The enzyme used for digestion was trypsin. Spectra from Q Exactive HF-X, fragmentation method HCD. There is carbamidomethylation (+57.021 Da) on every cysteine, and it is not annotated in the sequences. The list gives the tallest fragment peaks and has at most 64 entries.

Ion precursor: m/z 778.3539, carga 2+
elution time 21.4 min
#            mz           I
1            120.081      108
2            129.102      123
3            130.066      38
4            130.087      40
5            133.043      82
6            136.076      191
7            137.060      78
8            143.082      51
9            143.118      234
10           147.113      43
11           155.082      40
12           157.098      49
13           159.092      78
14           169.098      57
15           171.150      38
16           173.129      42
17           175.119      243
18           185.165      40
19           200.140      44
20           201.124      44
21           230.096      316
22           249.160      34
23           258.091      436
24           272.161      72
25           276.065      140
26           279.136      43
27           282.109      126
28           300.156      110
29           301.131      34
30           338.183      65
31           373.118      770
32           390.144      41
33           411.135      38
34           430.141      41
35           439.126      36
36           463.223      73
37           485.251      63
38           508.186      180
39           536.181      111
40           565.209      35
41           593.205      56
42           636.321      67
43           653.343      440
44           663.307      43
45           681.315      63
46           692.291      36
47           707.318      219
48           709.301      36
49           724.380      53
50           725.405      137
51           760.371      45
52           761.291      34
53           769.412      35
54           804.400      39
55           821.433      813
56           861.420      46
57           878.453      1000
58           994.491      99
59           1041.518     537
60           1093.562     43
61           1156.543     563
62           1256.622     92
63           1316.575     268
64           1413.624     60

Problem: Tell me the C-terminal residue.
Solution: Arginine, R.

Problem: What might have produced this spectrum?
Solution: AAPCDYGPAPAFYR
Confidence in the match: very high
Could also be: none in contention

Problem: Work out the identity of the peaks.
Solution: 120.08 immonium F | 133.04 immonium C(cam) | 136.08 immonium Y | 143.08 b2 | 155.08 GP internal | 169.10 AP internal | 175.12 y1 | 230.10 PC-CO internal | 258.09 PC internal | 276.07 CD internal | 338.18 y2 | 373.12 PCD internal | 439.13 CDY internal | 485.25 y3 | 536.18 PCDY internal | 593.21 PCDYG internal | 636.32 y5-NH3 | 653.34 y5 | 707.32 y12 2+ | 724.38 y6 | 804.40 y7-NH3 | 821.43 y7 | 861.42 y8-NH3 | 878.45 y8 | 1041.52 y9 | 1156.54 y10 | 1316.58 y11 | 1413.62 y12